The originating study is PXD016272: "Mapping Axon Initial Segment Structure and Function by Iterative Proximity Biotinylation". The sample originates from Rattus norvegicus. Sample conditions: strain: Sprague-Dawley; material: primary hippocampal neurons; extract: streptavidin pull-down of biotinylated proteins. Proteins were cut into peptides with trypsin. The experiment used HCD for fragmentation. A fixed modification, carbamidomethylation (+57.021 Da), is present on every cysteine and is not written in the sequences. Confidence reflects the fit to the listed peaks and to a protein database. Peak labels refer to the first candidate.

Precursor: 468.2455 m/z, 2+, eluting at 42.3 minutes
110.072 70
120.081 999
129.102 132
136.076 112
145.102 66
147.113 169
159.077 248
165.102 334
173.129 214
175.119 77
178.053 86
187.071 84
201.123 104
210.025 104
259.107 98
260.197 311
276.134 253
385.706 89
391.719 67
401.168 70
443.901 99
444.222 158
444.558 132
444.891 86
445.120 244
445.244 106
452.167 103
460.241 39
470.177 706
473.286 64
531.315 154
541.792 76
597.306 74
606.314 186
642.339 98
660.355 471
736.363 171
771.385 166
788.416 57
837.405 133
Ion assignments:
120.081	imm(F)
660.355	y6
260.197	y2
276.134	b2
159.077	EG-28 internal
147.113	y1
771.385	y7-17
531.315	y5
129.102	y1-18
259.107	b2-17
385.706	y7-18^2
187.071	EG internal
401.168	EGVD internal
788.416	y7
Ranked matches:
1. FQEGVDIK, probability 0.99
Modified residues: none | Explained intensity: 47% | Cleavages seen: 5 of 7 | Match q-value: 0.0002 | Taxon: Rattus norvegicus | Measured neutral mass: 934.476 Da | Stretches of unproven order: G4-D6